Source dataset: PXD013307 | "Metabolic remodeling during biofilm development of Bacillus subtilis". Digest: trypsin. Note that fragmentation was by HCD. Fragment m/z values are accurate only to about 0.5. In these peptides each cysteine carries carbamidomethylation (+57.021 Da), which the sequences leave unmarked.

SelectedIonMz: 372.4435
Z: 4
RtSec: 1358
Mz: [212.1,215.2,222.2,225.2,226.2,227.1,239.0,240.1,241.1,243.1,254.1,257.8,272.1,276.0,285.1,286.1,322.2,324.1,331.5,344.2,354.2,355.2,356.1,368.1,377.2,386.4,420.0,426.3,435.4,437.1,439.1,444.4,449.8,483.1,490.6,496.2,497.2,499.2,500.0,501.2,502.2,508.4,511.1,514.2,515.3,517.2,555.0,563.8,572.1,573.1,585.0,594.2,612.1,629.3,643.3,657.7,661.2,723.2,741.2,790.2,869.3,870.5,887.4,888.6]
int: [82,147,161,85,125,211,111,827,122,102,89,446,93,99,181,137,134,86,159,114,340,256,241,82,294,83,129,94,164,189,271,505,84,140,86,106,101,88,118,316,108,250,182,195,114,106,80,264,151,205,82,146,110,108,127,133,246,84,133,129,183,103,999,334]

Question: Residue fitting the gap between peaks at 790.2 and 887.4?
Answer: Observed difference: 97.2. Matching residue: proline (P). Residue mass: 97.1.

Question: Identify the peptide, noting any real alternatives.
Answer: ATGLEKPEFHTEK
Assignment confidence: confident, 99%
Alternatives: n/a

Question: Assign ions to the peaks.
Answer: {"y4²⁺": 257.8, "y2": 276.0, "precursor-H2O⁴⁺": 368.1, "y3": 377.2, "y7²⁺": 444.4, "y4-H2O": 496.2, "y8²⁺": 508.4, "y4": 514.2, "y9²⁺": 573.1, "y10²⁺": 629.3, "y5-H2O": 643.3, "y5": 661.2, "y6": 790.2, "y7": 887.4, "y7 13C": 888.6}

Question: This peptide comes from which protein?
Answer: Uncharacterized zinc protease YmxG (ymxG, Q04805), residues 213 to 225.

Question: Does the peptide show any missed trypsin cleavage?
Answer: None present.